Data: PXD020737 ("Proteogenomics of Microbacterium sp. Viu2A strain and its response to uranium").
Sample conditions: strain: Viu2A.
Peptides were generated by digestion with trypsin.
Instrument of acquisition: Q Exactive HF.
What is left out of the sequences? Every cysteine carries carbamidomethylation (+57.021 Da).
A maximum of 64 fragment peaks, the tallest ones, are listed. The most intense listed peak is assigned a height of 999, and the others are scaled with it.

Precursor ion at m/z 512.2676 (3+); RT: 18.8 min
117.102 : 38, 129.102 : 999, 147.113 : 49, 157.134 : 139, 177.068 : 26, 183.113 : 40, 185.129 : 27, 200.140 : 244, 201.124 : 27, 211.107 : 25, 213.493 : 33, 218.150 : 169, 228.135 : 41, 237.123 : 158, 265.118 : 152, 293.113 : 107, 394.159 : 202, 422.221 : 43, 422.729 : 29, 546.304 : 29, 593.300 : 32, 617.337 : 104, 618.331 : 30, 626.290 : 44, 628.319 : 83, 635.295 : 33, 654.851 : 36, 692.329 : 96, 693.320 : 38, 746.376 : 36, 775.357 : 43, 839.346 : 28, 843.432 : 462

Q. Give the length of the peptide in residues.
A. Residue count: 14.

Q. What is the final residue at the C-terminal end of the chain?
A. It is lysine (K).

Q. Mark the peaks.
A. 147.11 y1, 218.15 y2, 546.30 y5, 617.34 y6, 746.38 y7, 843.43 y8, 422.22 y8(2+), 200.14 b2, 593.30 b5, 129.10 y1-H2O, 201.12 y2-NH3, 183.11 b2-NH3, 394.16 internal TYE, 626.29 internal PEAGRD

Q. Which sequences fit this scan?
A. {"AKTYEVPEAGRDAK": "99%"}

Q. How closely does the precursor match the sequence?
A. Error in ppm: +1.5 (calculated m/z 512.2669).